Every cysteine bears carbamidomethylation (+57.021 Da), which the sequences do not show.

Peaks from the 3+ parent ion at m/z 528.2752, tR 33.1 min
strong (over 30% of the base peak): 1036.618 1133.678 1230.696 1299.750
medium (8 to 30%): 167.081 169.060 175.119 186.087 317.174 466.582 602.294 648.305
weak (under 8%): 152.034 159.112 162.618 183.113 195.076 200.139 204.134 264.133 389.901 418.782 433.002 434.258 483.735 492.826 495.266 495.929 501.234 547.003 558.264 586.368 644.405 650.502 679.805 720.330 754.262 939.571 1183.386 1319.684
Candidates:
1. GQPS[Phospho]PPPKQGLLQR [0.90]
Molecular formula: C66H112N21O22P | Theoretical neutral mass: 1581.8028 Da | Mass error: +0.6 ppm | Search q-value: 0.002 | Protein match: G protein-coupled receptor kinase (grk6, A0A6P6IUP1) | Stretches of unproven order: G1-Q2, P3-S4, P7-Q9, G10-Q13
Ions assigned: {"y1": 175.119, "y5": 586.368, "y8": 939.571, "y9": 1036.618, "y10": 1133.678, "y12^3": 466.582, "b2": 186.087, "y12-H3PO4": 1299.750, "b2-NH3": 169.060}

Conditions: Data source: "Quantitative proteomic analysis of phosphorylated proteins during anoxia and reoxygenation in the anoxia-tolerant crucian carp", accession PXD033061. organism=Carassius carassius. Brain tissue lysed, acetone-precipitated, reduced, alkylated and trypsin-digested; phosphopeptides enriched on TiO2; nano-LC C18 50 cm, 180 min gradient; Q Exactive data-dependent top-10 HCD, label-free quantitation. The sample: material: brain; extract: phosphopeptides (TiO2 enrichment). The enzyme used for digestion was trypsin. Instrument: Q Exactive.